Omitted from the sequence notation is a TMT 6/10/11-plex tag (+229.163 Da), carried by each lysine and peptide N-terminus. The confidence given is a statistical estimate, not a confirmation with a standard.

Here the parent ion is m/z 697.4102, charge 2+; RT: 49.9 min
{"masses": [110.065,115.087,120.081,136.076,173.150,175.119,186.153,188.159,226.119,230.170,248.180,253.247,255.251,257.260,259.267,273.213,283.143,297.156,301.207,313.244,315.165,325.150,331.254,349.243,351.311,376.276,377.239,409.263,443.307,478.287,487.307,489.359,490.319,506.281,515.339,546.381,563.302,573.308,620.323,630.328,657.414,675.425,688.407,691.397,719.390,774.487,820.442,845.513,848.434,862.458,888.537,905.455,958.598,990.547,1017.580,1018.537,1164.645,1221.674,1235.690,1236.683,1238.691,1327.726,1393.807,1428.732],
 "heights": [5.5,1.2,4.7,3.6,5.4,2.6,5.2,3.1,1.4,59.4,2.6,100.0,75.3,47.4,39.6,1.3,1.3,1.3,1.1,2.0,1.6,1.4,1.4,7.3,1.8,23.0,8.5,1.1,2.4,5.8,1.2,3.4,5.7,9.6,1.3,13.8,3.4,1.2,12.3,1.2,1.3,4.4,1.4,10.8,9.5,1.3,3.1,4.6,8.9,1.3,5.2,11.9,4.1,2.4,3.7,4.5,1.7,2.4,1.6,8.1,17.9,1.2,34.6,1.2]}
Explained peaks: 230.170 cleaved tag, 1393.807 prec, 376.276 y1, 546.381 y3, 620.323 b4, 905.455 b7, 691.397 a5, 506.281 b2, 719.390 b5, 848.434 b6, 377.239 b1, 349.243 a1, 478.287 a2, 888.537 y7, 120.081 immonium F, 1018.537 b8, 675.425 y4, 1017.580 y8, 563.302 b3, 489.359 y2, 820.442 a6, 990.547 a8, 688.407 prec-H2O++, 657.414 y4-H2O, 774.487 y5
Leading candidate: FEGGVEGIK (confident, 99%)
Modifications: only the fixed ones
Theoretical neutral mass: 1392.8019 Da
Mass error: +2.9 ppm
Bonds covered: 8 of 8
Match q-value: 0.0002
Residues whose order the peaks leave open: none

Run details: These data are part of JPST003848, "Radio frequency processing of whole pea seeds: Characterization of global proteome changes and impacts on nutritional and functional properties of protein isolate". The sample was sourced from Lathyrus oleraceus subsp. oleraceus. Proteins were subjected to digestion with trypsin. The mass spectrometer was Q Exactive.